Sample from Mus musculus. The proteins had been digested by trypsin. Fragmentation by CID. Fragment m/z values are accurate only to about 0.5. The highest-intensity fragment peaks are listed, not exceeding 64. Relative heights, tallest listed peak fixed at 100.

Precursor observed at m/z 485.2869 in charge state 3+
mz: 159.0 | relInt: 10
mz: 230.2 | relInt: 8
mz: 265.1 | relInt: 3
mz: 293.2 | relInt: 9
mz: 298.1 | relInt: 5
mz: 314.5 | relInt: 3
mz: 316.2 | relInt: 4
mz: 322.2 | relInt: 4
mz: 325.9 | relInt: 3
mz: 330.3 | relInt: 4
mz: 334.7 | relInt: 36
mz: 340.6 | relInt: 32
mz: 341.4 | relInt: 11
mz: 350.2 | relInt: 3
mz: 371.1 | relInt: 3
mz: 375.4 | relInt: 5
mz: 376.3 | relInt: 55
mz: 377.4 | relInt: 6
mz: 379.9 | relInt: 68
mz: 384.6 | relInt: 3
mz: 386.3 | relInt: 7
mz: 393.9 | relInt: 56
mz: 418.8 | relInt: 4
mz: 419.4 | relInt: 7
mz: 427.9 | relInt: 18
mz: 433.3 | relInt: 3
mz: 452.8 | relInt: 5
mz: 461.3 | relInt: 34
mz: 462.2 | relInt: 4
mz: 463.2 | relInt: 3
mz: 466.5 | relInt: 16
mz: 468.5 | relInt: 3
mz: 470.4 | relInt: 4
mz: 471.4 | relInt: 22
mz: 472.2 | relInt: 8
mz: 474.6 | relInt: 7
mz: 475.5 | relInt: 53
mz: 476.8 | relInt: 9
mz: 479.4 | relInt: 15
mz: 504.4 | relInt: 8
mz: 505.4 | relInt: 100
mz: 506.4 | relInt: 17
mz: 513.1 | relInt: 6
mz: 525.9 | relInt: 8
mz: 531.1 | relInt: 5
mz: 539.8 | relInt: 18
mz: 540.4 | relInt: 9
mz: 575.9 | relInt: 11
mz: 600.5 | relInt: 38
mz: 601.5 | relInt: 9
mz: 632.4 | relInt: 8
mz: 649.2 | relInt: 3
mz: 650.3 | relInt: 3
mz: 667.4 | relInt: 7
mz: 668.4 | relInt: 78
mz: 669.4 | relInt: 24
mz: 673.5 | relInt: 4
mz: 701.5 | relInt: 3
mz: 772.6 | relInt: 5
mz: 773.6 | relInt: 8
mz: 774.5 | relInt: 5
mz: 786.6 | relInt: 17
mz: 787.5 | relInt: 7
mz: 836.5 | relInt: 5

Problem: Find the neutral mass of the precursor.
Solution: With 1.00728 as the proton mass, (m/z − 1.00728) × 3 = 1452.839 Da.

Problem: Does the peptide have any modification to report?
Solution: Yes, this peptide has a TMT 6/10/11-plex tag on K2 and a TMT 6/10/11-plex tag on K7.

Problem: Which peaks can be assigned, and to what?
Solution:
y2	505.4
y3	668.4
b4^2	393.9
y1	376.3
b5^2	475.5
b3	600.5
y3^2	334.7
y3 iso1	669.4
b2	471.4
b6^2	539.8
y4^2	427.9
b4	786.6
y2 iso1	506.4
b5-H2O^2	466.5
precursor-H2O^3	479.4
imm(W)	159.0
b3 iso1	601.5
b2 iso1	472.2
b4 iso1	787.5
y1 iso1	377.4
y4-H2O	836.5

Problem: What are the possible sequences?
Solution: IK(tmt)EWYEK(tmt)
Reliability: fairly high

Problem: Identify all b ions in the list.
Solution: b2, b3, b4, b5 and b6.

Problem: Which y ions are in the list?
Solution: y1, y2, y3 and y4.

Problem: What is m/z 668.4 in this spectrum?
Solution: The annotation at m/z 668.4 is y3, which stands for the last 3 residues (YEK), charge 1+.